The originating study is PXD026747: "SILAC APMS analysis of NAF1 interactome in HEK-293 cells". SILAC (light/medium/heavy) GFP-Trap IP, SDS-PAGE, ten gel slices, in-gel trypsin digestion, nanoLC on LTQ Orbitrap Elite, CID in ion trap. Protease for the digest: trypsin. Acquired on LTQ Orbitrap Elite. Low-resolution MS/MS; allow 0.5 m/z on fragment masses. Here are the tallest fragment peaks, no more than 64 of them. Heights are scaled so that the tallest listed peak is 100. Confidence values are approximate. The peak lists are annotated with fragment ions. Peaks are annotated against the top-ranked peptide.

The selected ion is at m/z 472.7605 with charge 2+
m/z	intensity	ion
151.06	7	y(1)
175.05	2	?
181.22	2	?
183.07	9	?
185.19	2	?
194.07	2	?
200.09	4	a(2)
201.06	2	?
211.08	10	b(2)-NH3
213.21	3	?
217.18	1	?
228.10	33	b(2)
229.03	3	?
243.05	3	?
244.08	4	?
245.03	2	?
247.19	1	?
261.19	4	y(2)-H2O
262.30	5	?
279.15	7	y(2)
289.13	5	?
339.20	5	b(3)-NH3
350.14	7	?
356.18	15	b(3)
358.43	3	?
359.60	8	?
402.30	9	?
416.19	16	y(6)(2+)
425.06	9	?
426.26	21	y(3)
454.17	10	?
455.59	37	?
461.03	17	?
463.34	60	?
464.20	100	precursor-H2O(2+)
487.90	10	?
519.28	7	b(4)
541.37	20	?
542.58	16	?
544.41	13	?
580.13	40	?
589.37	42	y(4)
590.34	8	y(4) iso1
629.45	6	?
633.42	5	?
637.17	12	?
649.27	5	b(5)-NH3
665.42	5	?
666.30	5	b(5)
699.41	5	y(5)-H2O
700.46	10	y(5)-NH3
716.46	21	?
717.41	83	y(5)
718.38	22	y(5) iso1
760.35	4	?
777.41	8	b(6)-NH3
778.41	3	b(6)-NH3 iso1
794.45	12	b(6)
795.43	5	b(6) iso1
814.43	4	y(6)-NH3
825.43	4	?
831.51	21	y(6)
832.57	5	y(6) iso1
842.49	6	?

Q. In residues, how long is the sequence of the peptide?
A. 7 residues in total.

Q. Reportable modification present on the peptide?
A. Yes, the peptide carries a SILAC label on K7.

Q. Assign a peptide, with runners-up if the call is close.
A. {"LNQYFQK[Label:2H(4)]": "99%"}

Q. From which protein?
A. ATP-dependent RNA helicase A (DHX9, Q08211), residues 185 to 191.